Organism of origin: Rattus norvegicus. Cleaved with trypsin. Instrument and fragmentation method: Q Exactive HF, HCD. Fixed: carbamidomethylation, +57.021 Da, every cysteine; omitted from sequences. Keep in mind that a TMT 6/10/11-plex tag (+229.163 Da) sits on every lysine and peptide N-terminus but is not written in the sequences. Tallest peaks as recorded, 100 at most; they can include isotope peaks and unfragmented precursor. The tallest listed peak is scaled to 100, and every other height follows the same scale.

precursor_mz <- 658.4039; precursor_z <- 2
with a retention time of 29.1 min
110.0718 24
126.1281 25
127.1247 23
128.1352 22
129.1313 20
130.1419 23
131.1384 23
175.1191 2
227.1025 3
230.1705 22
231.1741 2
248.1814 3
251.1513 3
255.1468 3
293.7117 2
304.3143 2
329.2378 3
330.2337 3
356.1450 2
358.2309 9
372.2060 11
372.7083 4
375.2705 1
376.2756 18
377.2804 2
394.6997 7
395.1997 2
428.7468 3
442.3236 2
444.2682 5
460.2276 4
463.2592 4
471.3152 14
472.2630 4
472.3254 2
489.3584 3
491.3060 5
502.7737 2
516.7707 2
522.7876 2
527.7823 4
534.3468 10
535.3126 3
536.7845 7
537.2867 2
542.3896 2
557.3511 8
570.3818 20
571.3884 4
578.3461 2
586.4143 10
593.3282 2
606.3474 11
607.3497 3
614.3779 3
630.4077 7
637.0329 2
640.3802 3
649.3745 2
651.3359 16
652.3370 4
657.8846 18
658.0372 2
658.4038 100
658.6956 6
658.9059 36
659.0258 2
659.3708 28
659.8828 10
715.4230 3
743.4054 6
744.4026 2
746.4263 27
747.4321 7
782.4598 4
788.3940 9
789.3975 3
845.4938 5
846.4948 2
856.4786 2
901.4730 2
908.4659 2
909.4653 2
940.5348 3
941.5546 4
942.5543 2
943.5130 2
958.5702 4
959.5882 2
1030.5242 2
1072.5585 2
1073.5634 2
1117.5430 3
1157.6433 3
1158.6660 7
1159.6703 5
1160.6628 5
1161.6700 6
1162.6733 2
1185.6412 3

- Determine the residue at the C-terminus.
  K = lysine.

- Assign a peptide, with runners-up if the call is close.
  QLVPDASK (99%)

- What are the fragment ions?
  376.2756	y1
534.3468	y3
649.3745	y4
746.4263	y5
845.4938	y6
958.5702	y7
358.2309	b1
471.3152	b2
570.3818	b3
782.4598	b5
940.5348	b7
941.5546	y7-17
330.2337	a1
542.3896	a3
658.4038	prec(2+)
230.1705	whole tag
126.1281	reporter
127.1247	reporter
128.1352	reporter
129.1313	reporter
130.1419	reporter
131.1384	reporter
231.1741	whole tag 13C
377.2804	y1 13C
571.3884	b3 13C
658.9059	prec(2+) 13C
747.4321	y5 13C
846.4948	y6 13C
942.5543	y7-17 13C

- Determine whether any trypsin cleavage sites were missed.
  No, none.

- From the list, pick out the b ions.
  b1, b2, b3, b5 and b7.